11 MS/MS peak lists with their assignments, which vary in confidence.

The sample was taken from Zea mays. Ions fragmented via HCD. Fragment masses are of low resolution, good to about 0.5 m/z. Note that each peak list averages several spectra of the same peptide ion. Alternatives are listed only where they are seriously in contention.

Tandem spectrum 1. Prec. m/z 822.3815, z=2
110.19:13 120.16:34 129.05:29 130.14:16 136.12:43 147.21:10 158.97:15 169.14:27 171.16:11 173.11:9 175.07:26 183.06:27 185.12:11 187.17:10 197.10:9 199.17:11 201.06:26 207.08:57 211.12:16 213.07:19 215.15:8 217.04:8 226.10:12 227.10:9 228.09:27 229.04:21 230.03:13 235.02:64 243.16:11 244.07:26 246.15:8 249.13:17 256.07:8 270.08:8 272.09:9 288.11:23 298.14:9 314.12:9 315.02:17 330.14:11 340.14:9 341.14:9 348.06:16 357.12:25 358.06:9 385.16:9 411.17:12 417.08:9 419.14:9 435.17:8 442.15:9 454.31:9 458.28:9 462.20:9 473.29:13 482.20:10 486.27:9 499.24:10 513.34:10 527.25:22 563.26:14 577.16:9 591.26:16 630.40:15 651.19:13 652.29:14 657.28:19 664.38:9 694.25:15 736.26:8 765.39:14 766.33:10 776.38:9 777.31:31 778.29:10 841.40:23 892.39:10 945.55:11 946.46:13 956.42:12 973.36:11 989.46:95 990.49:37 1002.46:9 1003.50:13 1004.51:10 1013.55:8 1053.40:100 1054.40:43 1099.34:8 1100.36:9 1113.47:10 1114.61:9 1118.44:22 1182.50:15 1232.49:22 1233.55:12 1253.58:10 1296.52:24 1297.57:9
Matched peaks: 175.07 is y1 | 288.11 is y2 | 435.17 is y3 | 563.26 is y4 | 694.25 is y5 | 841.40 is y6 | 956.42 is y7 | 1053.40 is y8 | 527.25 is y8²⁺ | 1182.50 is y9 | 1296.52 is y10 | 235.02 is b2 | 348.06 is b3 | 462.20 is b4 | 591.26 is b5 | 217.04 is b2-H2O | 330.14 is b3-H2O | 207.08 is a2 | 120.16 is immonium F | 136.12 is immonium Y | 1054.40 is y8 13C | 1297.57 is y10 13C
Peptide: AYLNEPDFMQM[+15.9949]LR
Match probability: 0.95
Mods: oxidation on M11
Residues the ladder does not order: A1-Y2

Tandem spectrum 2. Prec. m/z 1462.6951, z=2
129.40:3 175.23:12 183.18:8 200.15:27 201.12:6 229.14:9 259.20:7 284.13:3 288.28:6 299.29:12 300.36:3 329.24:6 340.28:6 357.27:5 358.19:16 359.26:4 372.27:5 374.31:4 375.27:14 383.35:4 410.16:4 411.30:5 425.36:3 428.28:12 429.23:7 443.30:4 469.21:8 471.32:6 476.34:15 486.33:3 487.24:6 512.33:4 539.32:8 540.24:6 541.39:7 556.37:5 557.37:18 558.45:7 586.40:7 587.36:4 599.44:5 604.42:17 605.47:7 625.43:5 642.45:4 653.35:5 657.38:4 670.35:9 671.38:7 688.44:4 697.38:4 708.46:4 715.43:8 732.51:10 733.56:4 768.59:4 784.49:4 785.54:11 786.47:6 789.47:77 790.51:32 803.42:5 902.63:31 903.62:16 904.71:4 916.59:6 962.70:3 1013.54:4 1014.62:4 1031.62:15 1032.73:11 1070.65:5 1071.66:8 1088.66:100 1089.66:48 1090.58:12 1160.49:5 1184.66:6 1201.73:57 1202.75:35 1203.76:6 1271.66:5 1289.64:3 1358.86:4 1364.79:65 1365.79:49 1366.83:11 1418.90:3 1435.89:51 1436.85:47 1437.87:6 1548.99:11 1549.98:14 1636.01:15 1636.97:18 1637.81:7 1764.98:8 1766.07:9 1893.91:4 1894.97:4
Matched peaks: 175.23 is y1 | 288.28 is y2 | 375.27 is y3 | 476.34 is y4 | 604.42 is y5 | 732.51 is y6 | 789.47 is y7 | 902.63 is y8 | 1031.62 is y9 | 1088.66 is y10 | 1201.73 is y11 | 1364.79 is y12 | 1435.89 is y13 | 1548.99 is y14 | 1636.01 is y15 | 1764.98 is y16 | 200.15 is b2 | 299.29 is b3 | 428.28 is b4 | 557.37 is b5 | 670.35 is b6 | 785.54 is b7 | 916.59 is b8 | 1160.49 is b10 | 1289.64 is b11 | 1893.91 is b17 | 357.27 is y3-H2O | 358.19 is y3-NH3 | 586.40 is y5-H2O | 715.43 is y6-NH3 | 1071.66 is y10-NH3 | 183.18 is b2-NH3 | 411.30 is b4-NH3 | 539.32 is b5-H2O | 653.35 is b6-NH3 | 1013.54 is b9-H2O | 1271.66 is b11-H2O | 642.45 is a6 | 359.26 is y3-NH3 13C | 558.45 is b5 13C | 605.47 is y5 13C | 733.56 is y6 13C | 786.47 is b7 13C | 790.51 is y7 13C | 903.62 is y8 13C | 1032.73 is y9 13C | 1089.66 is y10 13C | 1202.75 is y11 13C | 1365.79 is y12 13C | 1436.85 is y13 13C | 1636.97 is y15 13C | 1766.07 is y16 13C | 1894.97 is b17 13C
Peptide: AQVEEIDMDEESLAYLGEIGQQTSLR
Match probability: 0.99
Mods: none
Residues the ladder does not order: A1-Q2, D9-E10

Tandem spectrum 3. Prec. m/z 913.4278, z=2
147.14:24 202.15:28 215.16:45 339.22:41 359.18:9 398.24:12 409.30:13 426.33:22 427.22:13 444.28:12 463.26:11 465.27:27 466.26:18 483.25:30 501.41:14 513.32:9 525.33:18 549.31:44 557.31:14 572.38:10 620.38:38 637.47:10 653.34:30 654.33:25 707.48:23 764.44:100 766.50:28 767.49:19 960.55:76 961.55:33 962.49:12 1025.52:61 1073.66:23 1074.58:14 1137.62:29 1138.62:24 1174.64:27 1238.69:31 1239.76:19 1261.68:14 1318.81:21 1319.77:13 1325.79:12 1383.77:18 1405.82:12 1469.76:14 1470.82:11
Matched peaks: 147.14 is y1 | 549.31 is y5 | 620.38 is y6 | 707.48 is y7 | 764.44 is y8 | 1137.62 is y11 | 1238.69 is y12 | 1325.79 is y13 | 1469.76 is y15 | 444.28 is b4 | 501.41 is b5 | 339.22 is b3-H2O | 426.33 is b4-H2O | 483.25 is b5-H2O | 215.16 is a2 | 1138.62 is y11 13C | 1239.76 is y12 13C | 1470.82 is y15 13C
Peptide: ELNSGSTIIM[+15.9949]GSASDEAK
Match probability: 0.99
Mods: oxidation on M10
Residues the ladder does not order: E1-N3, I8-M10, S14-A17

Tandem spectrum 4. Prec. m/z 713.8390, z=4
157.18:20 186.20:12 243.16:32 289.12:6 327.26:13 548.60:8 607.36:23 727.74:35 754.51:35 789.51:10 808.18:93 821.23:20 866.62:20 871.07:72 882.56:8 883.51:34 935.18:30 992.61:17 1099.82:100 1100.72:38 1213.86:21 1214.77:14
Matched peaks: 607.36 is y5 | 754.51 is y6 | 883.51 is y7 | 808.18 is y13²⁺ | 1099.82 is y18²⁺ | 1213.86 is y20²⁺ | 871.07 is y22³⁺ | 243.16 is b2 | 157.18 is y1-H2O | 289.12 is y2-NH3
Peptide: EIIAEVDTDHDGRINYQEFVAMMR
Match probability: 0.90
Mods: none
Residues the ladder does not order: E1-I2, I3-A4, E5-V6, D7-D11, G12-Q17, V20-R24

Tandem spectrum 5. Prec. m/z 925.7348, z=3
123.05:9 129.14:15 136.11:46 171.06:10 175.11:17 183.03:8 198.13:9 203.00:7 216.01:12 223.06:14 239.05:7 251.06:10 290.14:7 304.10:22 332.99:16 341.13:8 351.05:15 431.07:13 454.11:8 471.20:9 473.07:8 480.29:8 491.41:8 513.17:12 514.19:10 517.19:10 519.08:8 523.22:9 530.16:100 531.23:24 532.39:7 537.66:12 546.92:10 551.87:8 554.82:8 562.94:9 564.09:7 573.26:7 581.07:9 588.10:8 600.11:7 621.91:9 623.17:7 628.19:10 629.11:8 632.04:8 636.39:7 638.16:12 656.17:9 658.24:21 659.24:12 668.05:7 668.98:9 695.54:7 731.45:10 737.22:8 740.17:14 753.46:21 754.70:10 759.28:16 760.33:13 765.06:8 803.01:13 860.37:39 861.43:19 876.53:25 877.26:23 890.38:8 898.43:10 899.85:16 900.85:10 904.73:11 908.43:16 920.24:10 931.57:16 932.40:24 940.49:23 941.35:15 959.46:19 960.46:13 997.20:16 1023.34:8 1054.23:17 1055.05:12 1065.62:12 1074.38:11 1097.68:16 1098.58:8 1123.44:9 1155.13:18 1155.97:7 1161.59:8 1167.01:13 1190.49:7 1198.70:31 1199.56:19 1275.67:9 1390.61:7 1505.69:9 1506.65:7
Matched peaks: 175.11 is y1 | 304.10 is y2 | 530.16 is y4 | 658.24 is y5 | 759.28 is y6 | 860.37 is y7 | 959.46 is y8 | 480.29 is y8²⁺ | 1074.38 is y9 | 537.66 is y9²⁺ | 1161.59 is y10 | 1275.67 is y11 | 1390.61 is y12 | 1505.69 is y13 | 753.46 is y13²⁺ | 803.01 is y14²⁺ | 876.53 is y15²⁺ | 940.49 is y16²⁺ | 997.20 is y17²⁺ | 1198.70 is y21²⁺ | 129.14 is b2 | 216.01 is b3 | 581.07 is b6 | 668.05 is b7 | 1123.44 is b21²⁺ | 513.17 is y4-NH3 | 899.85 is b17-H2O²⁺ | 351.05 is a4 | 136.11 is immonium Y | 531.23 is y4 13C | 861.43 is y7 13C | 960.46 is y8 13C | 1506.65 is y13 13C
Peptide: AGSYSDSN[+0.9840]IQM[+15.9949]VDDNSDVTTKPEER
Match probability: 0.70
Runners-up: AGSYSDSNIQ[+0.9840]M[+15.9949]VDDNSDVTTKPEER (prob. 0.25)
The fragments leave the site open.

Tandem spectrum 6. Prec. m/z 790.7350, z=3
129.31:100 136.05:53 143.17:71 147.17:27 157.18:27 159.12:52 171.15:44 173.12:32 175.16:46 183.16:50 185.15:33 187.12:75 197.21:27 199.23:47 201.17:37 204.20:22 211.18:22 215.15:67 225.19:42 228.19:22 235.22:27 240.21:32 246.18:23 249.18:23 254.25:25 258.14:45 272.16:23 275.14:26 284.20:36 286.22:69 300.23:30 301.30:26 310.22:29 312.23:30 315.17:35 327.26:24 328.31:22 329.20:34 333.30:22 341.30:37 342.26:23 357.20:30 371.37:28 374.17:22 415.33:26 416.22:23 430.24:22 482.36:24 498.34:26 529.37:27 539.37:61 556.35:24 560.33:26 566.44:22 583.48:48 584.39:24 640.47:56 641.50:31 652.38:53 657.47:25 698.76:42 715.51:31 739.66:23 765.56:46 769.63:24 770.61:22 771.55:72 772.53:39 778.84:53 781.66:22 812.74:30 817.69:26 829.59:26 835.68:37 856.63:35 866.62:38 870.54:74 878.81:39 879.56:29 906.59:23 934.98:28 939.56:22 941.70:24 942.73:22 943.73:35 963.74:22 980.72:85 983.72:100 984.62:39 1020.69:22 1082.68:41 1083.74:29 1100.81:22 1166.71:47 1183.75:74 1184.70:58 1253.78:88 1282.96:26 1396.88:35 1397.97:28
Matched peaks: 175.16 is y1 | 333.30 is y3 | 583.48 is y5 | 640.47 is y6 | 771.55 is y7 | 870.54 is y8 | 983.72 is y9 | 1082.68 is y10 | 1183.75 is y11 | 1282.96 is y12 | 1396.88 is y14 | 778.84 is y15²⁺ | 835.68 is y16²⁺ | 943.73 is y18²⁺ | 1100.81 is y21²⁺ | 171.15 is b2 | 286.22 is b3 | 357.20 is b4 | 157.18 is y1-H2O | 566.44 is y5-NH3 | 143.17 is a2 | 258.14 is a3 | 584.39 is y5 13C | 641.50 is y6 13C | 772.53 is y7 13C | 984.62 is y9 13C | 1083.74 is y10 13C | 1184.70 is y11 13C | 1397.97 is y14 13C
Peptide: AVDAQESLC[+57.0215]GGVTVLVMGHLTGR
Match probability: 0.99
Mods: carbamidomethylation on C9
Residues the ladder does not order: A1-V2, E6-S7, H19-L20, T21-G22

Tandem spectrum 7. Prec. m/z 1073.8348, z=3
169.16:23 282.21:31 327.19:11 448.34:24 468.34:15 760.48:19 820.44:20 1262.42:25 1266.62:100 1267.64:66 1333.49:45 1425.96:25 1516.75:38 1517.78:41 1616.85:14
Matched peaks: 820.44 is y8 | 1266.62 is y12 | 1516.75 is y14 | 1262.42 is y23²⁺ | 1333.49 is y25²⁺ | 169.16 is b2 | 760.48 is y21-H2O³⁺ | 1267.64 is y12 13C
Peptide: APTTLAAAEPVAC[+57.0215]VHDVSYPEGYDPSASTSR
Match probability: 0.60

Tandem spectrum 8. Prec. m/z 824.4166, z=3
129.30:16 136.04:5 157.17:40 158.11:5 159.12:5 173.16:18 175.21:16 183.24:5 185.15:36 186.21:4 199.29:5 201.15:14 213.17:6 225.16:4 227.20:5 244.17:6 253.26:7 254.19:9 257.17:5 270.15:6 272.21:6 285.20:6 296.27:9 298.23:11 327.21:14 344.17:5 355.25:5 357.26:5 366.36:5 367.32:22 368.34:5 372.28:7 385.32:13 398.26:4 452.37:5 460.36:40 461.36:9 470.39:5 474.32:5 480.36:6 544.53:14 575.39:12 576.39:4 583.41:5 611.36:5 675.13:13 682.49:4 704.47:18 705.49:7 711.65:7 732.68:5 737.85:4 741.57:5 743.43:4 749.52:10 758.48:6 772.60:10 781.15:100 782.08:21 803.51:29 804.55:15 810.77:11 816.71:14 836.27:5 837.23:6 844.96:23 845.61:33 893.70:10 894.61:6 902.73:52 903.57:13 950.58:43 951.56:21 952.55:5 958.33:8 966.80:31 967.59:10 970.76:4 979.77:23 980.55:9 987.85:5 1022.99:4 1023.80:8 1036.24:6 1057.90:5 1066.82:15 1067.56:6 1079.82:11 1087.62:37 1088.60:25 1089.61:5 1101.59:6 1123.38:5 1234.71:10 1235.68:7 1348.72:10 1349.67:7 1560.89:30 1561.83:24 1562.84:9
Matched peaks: 175.21 is y1 | 460.36 is y3 | 575.39 is y4 | 704.47 is y5 | 803.51 is y6 | 950.58 is y7 | 1087.62 is y8 | 544.53 is y8²⁺ | 1234.71 is y9 | 1348.72 is y10 | 675.13 is y10²⁺ | 1560.89 is y12 | 781.15 is y12²⁺ | 816.71 is y13²⁺ | 844.96 is y14²⁺ | 902.73 is y15²⁺ | 185.15 is b2 | 298.23 is b3 | 385.32 is b4 | 367.32 is b4-H2O | 480.36 is b5-H2O | 470.39 is a5 | 157.17 is y1-H2O or a2 | 893.70 is b9-H2O or y15-H2O²⁺ | 159.12 is immonium W | 368.34 is b4-H2O 13C | 461.36 is y3 13C | 576.39 is y4 13C | 705.49 is y5 13C | 804.55 is y6 13C | 951.56 is y7 13C | 1088.60 is y8 13C | 1235.68 is y9 13C | 1349.67 is y10 13C | 1561.83 is y12 13C
Peptide: ALLSLK[+42.0106]DGAPDNFHFVEDWVR
Match probability: 0.99
Mods: acetylation on K6
Residues the ladder does not order: A1-L2, L5-K6, P10-D11, W19-V20

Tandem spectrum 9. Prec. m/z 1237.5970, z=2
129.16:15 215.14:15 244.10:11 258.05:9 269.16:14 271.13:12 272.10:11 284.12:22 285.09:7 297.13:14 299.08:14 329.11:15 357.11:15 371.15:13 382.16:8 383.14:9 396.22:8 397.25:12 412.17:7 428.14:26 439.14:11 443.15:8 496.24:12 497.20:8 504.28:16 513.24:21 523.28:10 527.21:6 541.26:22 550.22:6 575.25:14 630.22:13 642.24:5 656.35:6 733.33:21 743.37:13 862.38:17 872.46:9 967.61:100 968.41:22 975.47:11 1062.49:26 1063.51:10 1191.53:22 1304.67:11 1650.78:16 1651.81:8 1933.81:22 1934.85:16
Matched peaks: 504.28 is y4 | 575.25 is y5 | 733.33 is y7 | 862.38 is y8 | 975.47 is y9 | 1062.49 is y10 | 1191.53 is y11 | 1304.67 is y12 | 1650.78 is y15 | 1933.81 is y17 | 967.61 is y17²⁺ | 541.26 is b6 | 642.24 is b12²⁺ | 297.13 is b3-NH3 | 523.28 is b6-H2O | 215.14 is a2 | 357.11 is a4 | 513.24 is a6 | 1063.51 is y10 13C | 1651.81 is y15 13C | 1934.85 is y17 13C
Peptide: EIAAGVPWGC[+57.0215]EIESLESAASLER
Match probability: 0.90
Mods: carbamidomethylation on C10
Residues the ladder does not order: E1-V6, P7-W8, G9-E11, S17-A18, S20-R23

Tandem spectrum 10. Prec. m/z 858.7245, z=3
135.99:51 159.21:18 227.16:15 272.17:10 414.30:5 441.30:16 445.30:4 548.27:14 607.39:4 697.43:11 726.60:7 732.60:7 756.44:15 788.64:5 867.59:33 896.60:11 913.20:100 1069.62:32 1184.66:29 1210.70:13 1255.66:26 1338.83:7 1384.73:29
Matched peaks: 697.43 is y6 | 867.59 is y8 | 1069.62 is y10 | 1184.66 is y11 | 1255.66 is y12 | 1384.73 is y13 | 913.20 is y17²⁺ | 227.16 is b2-H2O | 548.27 is b5-H2O | 135.99 is immonium Y
Peptide: EDYSALAPDVEEADSDLGGLHSQR
Match probability: 0.90
Mods: none
Residues the ladder does not order: E1-A7, P8-E11, S15-D16, L17-G18, G19-R24

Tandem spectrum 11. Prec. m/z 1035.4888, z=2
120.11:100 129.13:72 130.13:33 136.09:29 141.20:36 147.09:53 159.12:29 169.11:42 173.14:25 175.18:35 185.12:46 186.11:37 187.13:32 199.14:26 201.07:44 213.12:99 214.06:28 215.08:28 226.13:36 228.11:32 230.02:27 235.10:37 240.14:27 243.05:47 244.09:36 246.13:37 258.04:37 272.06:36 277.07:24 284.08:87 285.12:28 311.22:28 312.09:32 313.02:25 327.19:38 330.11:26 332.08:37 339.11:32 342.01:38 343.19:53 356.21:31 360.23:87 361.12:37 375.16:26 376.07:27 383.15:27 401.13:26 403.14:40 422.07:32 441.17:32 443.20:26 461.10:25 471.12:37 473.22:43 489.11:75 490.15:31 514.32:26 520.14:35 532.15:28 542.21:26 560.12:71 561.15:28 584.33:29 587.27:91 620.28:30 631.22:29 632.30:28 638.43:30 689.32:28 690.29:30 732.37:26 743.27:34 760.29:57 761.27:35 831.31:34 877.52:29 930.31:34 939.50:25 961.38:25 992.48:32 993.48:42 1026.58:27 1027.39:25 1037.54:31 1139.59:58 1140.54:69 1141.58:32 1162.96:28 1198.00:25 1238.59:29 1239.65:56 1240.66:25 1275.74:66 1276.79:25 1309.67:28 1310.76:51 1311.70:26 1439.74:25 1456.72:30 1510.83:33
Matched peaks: 147.09 is y1 | 246.13 is y2 | 360.23 is y3 | 473.22 is y4 | 993.48 is y8 | 1140.54 is y9 | 1239.65 is y10 | 1310.76 is y11 | 1439.74 is y12 | 1510.83 is y13 | 169.11 is b2 | 284.08 is b3 | 560.12 is b5 | 631.22 is b6 | 760.29 is b7 | 831.31 is b8 | 930.31 is b9 | 129.13 is y1-H2O | 228.11 is y2-H2O | 542.21 is b5-H2O | 141.20 is a2 | 532.15 is a5 | 620.28 is y5 or y10²⁺ | 732.37 is y6-NH3 or a7 | 1026.58 is p-H2O²⁺ | 120.11 is immonium F | 561.15 is b5 13C | 761.27 is b7 13C | 1141.58 is y9 13C | 1240.66 is y10 13C | 1311.70 is y11 13C
Peptide: APDFEAEAVFDQ[+0.9840]EFINVK
Match probability: 0.98
Mods: deamidation on Q12
Residues the ladder does not order: A1-P2, F4-E5, D11-F14